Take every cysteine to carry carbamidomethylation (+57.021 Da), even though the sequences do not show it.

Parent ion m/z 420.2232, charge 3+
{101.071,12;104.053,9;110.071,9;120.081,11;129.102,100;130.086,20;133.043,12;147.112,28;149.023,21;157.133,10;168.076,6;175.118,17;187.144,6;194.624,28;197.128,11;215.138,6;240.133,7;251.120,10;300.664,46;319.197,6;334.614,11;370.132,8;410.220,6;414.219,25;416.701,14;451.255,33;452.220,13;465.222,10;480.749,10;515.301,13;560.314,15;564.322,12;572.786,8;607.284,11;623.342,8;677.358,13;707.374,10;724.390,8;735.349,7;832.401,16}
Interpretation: QGLKPGACQTAK (99%)
PTMs: only the fixed ones; Monoisotopic mass: 1257.6500 Da; Backbone bonds with an ion: 6 of 11; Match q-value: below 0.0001; Protein: Dipeptidase (100113490, A0A7M7QBC7); Location: 411-422; Organism: Nasonia vitripennis; Neutral mass: 1257.648 Da; Stretches of unproven order: Q1-L3, G6-A7, C8-Q9, T10-A11
Annotated peaks:
101.071  a1
129.102  y1-H2O
130.086  y1-NH3
133.043  imm(C(cam))
147.112  y1
168.076  b2-H2O
319.197  y3
414.219  prec-H2O³⁺
416.701  y8²⁺
480.749  y9²⁺
607.284  y5
735.349  y7
832.401  y8

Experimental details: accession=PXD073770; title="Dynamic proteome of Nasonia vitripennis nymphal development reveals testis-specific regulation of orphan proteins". Derived from Nasonia vitripennis. Protease used: trypsin. MS instrument: Q Exactive HF.